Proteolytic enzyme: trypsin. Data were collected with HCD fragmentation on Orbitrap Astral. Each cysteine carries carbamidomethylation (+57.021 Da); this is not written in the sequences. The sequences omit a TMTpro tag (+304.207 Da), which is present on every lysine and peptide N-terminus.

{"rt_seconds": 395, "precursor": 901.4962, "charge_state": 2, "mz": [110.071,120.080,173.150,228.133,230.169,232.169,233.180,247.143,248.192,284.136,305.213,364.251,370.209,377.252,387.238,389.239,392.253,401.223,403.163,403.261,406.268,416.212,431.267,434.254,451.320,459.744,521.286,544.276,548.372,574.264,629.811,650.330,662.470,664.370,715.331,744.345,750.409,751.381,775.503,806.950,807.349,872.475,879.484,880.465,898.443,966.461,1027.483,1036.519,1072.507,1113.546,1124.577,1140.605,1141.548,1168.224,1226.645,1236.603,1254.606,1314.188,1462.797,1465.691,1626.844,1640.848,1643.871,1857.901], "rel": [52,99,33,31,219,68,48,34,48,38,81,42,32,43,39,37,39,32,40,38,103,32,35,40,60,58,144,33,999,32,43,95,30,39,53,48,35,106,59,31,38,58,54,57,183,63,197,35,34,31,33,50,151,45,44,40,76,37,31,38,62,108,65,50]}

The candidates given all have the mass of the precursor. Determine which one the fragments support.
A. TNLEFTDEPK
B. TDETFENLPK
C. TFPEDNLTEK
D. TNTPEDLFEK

B.

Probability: 0.99
Fragment assignments:
451.32 → y1+
548.37 → y2+
775.50 → y4+
406.27 → b1+
521.29 → b2+
650.33 → b3+
751.38 → b4+
898.44 → b5+
1027.48 → b6+
1141.55 → b7+
1254.61 → b8+
1236.60 → b8-H2O+
228.13 → int(NL)
120.08 → immonium F
305.21 → whole tag